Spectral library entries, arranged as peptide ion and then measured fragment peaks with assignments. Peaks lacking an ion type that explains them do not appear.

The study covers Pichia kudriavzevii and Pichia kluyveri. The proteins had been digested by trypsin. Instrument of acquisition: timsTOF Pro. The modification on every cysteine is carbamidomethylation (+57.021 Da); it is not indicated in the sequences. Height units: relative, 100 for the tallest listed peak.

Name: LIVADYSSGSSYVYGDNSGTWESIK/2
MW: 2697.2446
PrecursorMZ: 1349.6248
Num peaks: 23
326.2459 13 b3
347.2274 55 y3
397.2825 17 b4
476.2722 39 y4
657.3641 28 b6-H2O
662.3540 66 y5
675.3666 100 b6
762.3999 14 b7
763.4024 78 y6
820.4189 64 y7
831.4193 31 b8-H2O
906.4635 20 b9
907.4528 75 y8
993.4881 44 b10
1021.4958 45 y9
1136.5126 24 y10
1151.4989 22 y21^2
1186.9943 32 y22^2
1193.5427 77 y11
1225.5695 28 b12-H2O
1340.6179 62 prec-H2O^2
1342.6459 97 b13
1356.5948 37 y12
ID confidence: confident, 99%

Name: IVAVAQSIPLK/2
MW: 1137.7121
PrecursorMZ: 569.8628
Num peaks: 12
213.1618 2 b2
242.1488 2 int(AVA)
284.1967 4 b3
357.2467 11 y3
463.7865 2 y9^2
557.3699 5 y5
669.3991 1 b7
685.4214 66 y6
782.4742 1 b8
855.5313 42 y8
926.5679 100 y9
1025.6371 6 y10
ID confidence: confident, 99%